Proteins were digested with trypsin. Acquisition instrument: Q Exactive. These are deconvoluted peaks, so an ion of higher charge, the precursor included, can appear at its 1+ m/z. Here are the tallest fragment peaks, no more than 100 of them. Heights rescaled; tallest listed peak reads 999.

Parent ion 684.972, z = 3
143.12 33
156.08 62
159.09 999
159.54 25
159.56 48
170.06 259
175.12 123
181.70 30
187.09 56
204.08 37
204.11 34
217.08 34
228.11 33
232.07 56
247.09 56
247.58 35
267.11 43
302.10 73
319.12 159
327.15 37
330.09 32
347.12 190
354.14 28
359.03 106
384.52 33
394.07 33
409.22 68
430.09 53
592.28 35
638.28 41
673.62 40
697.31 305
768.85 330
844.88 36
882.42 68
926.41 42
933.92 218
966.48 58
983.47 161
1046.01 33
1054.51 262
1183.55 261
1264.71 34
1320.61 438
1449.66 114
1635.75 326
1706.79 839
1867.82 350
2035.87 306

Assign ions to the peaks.
175.12 is y1 +R; 409.22 is y3 +SF; 697.31 is y5 +C[Carbamidomethyl]Q; 882.42 is y6 +K[Carbamidomethyl]; 983.47 is y7 +T; 1054.51 is y8 +A; 1183.55 is y9 +E; 592.28 is y9^2; 1320.61 is y10 +H; 1449.66 is y11 +E; 768.85 is y12^2 +S; 1635.75 is y13 +V; 1706.79 is y14 +A; 933.92 is y15^2 +C[Carbamidomethyl]; 347.12 is b2 +WC[Carbamidomethyl]; 319.12 is a2; 204.08 is internal C[Carbamidomethyl]A-CO; 217.08 is internal SE; 232.07 is internal C[Carbamidomethyl]A; 267.11 is internal EH; 354.14 is internal SEH; 159.09 is imm. W

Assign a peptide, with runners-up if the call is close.
WC[Carbamidomethyl]AVSEHEATK[Carbamidomethyl]C[Carbamidomethyl]QSFR
Est. probability: 0.90